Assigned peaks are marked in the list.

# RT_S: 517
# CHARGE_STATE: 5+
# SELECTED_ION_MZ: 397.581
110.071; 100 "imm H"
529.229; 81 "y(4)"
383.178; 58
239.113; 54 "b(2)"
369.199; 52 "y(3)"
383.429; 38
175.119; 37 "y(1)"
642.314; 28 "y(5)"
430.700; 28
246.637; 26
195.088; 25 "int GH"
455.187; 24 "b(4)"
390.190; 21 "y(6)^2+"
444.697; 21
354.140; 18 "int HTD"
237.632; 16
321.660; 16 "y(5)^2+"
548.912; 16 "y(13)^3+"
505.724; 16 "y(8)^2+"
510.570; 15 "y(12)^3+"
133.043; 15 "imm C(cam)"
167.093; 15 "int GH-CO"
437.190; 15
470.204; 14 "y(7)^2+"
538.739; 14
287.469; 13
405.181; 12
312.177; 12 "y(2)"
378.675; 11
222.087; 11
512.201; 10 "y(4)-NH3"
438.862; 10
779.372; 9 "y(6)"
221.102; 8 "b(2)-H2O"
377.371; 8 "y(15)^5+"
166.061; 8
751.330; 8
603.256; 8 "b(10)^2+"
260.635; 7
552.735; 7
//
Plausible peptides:
1) THTDERPHAC(+57.02)HLC(+57.02)GHR (confidence 99%)
Mods: carbamidomethylation on C10 and carbamidomethylation on C13; Formula: C79H122N32O25S2; Bonds covered: 12 of 15; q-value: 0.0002

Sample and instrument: The peptide ions were fragmented by HCD; the mass spectrometer was Orbitrap Fusion ETD. Material: synthetic peptides.